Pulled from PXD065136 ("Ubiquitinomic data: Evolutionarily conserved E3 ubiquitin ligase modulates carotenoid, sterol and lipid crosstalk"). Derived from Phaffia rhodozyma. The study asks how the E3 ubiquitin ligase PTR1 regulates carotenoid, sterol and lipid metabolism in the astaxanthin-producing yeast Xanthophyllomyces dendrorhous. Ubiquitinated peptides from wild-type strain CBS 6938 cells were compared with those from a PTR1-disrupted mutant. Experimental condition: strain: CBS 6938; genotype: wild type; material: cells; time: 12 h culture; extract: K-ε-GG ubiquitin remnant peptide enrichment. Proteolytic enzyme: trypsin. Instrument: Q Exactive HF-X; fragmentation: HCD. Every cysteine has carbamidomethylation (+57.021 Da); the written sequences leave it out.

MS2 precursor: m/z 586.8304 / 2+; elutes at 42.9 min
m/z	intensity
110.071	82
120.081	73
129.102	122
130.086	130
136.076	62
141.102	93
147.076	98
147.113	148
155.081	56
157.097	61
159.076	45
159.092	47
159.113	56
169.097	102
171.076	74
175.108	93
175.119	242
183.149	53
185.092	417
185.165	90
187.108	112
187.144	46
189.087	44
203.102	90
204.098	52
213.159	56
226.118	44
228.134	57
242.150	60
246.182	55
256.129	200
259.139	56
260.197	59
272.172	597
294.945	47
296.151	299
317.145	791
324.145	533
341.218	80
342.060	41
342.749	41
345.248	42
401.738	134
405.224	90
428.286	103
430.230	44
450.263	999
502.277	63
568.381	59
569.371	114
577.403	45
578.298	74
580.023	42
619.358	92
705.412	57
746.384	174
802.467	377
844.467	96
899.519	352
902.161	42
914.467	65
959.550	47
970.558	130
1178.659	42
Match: TTAPPSVTASLK, probability 99%
Mods: none
Formula: C51H89N13O18
Calculated mass: 1171.6449 Da
Precursor error: +1.2 ppm
Share of listed intensity explained: 38%
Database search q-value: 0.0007
From protein: Elongator complex protein 4 (A0A0F7SVI8)
Residues: 397-408
Precursor neutral mass: 1171.646 Da
Residues the ladder does not order: S6-S10
Peaks accounted for:
m/z 129.102: y(1)-H2O
m/z 130.086: y(1)-NH3
m/z 147.113: y(1)
m/z 175.108: a(2)
m/z 185.092: b(2)-H2O
m/z 203.102: b(2)
m/z 256.129: b(3)-H2O
m/z 260.197: y(2)
m/z 401.738: y(8)++
m/z 450.263: y(9)++
m/z 705.412: y(7)
m/z 802.467: y(8)
m/z 899.519: y(9)
m/z 970.558: y(10)